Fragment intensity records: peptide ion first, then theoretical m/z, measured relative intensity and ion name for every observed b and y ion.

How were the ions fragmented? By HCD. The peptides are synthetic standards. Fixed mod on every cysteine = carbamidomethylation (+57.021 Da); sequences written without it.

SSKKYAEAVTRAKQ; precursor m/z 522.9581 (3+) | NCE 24
147.076 | 54 "y1+"; 175.071 | 7 "b2+"; 216.134 | 2 "b4++"; 275.171 | 3 "y2+"; 302.182 | 2 "y5++";
303.166 | 5 "b3+"; 346.208 | 3 "y3+"; 351.716 | 6 "y6++"; 387.235 | 28 "y7++"; 397.706 | 8 "b7++";
431.261 | 10 "b4+"; 433.224 | 18 "b8++"; 451.756 | 5 "y8++"; 482.759 | 16 "b9++"; 487.275 | 12 "y9++";
502.310 | 6 "y4+"; 533.282 | 2 "b10++"; 568.807 | 34 "y10++"; 594.325 | 5 "b5+"; 603.357 | 33 "y5+";
611.333 | 7 "b11++"; 632.854 | 54 "y11++"; 646.852 | 7 "b12++"; 665.362 | 3 "b6+"; 696.902 | 11 "y12++";
702.426 | 15 "y6+"; 710.899 | 100 "b13++"; 740.418 | 2 "y13++"; 773.463 | 10 "y7+"; 794.404 | 9 "b7+";
865.441 | 4 "b8+"

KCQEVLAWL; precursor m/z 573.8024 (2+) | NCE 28
132.102 | 10 "y1+"; 318.181 | 29 "y2+"; 323.155 | 2 "b5++"; 379.697 | 4 "b6++"; 389.218 | 3 "y3+";
415.215 | 3 "b7++"; 502.302 | 1 "y4+"; 508.255 | 4 "b8++"; 546.234 | 3 "b4+"; 645.302 | 16 "b5+";
758.387 | 25 "b6+"; 829.424 | 100 "b7+"; 1015.503 | 15 "b8+"

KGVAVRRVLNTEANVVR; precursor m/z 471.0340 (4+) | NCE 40
175.119 | 100 "y1+"; 186.124 | 12 "b2+"; 187.132 | 2 "y3++"; 274.187 | 50 "y2+"; 356.229 | 6 "b4+";
373.256 | 34 "y3+"; 384.254 | 8 "b7++"; 441.933 | 1 "b12+++"; 487.299 | 47 "y4+"; 490.330 | 2 "b9++";
509.302 | 1 "y13+++"; 532.981 | 2 "y14+++"; 547.351 | 4 "b10++"; 558.336 | 60 "y5+"; 566.004 | 6 "y15+++";
585.011 | 100 "y16+++"; 597.875 | 4 "b11++"; 635.865 | 3 "y11++"; 662.396 | 15 "b12++"; 687.378 | 12 "y6+";
697.915 | 5 "b13++"; 754.936 | 11 "b14++"; 788.426 | 6 "y7+"; 798.968 | 2 "y14++"; 902.469 | 4 "y8+";
1015.553 | 2 "y9+"

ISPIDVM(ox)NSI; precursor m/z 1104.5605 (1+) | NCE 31
201.123 | 9 "b2+"; 219.134 | 4 "y2+"; 298.176 | 22 "b3+"; 333.177 | 13 "y3+"; 411.260 | 5 "b4+";
480.212 | 53 "y4+"; 526.287 | 23 "b5+"; 579.281 | 12 "y5+"; 625.356 | 40 "b6+"; 694.308 | 5 "y6+";
772.391 | 17 "b7+"; 886.434 | 20 "b8+"; 904.444 | 100 "y8+"; 973.466 | 8 "b9+"